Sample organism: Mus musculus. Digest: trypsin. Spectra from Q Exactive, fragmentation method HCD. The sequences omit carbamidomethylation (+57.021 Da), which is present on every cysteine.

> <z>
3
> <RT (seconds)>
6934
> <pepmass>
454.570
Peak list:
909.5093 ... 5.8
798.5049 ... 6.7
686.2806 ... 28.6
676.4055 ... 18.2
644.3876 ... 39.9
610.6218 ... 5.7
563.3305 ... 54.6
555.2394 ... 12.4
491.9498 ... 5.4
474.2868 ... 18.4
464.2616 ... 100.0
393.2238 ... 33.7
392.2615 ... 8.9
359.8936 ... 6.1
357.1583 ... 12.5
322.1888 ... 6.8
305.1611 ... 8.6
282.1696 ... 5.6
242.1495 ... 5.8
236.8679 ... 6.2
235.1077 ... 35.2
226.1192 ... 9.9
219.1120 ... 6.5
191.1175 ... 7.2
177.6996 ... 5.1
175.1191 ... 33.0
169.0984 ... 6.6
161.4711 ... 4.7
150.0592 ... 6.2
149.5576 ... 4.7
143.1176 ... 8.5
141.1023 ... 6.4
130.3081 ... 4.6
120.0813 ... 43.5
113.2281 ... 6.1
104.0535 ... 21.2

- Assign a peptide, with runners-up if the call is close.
  VDDPAGMLVAAFR
ID confidence: secure, 99%

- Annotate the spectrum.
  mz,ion
104.0535,M immonium
120.0813,F immonium
141.1023,internal PA-CO
169.0984,internal PA
175.1191,y1
191.1175,internal AF-CO
219.1120,internal AF
226.1192,internal PAG
242.1495,internal VAA
282.1696,y5++
305.1611,y2-NH3
322.1888,y2
357.1583,internal PAGM
393.2238,y3
464.2616,y4
555.2394,b6
563.3305,y5
686.2806,b7

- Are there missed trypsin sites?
  No.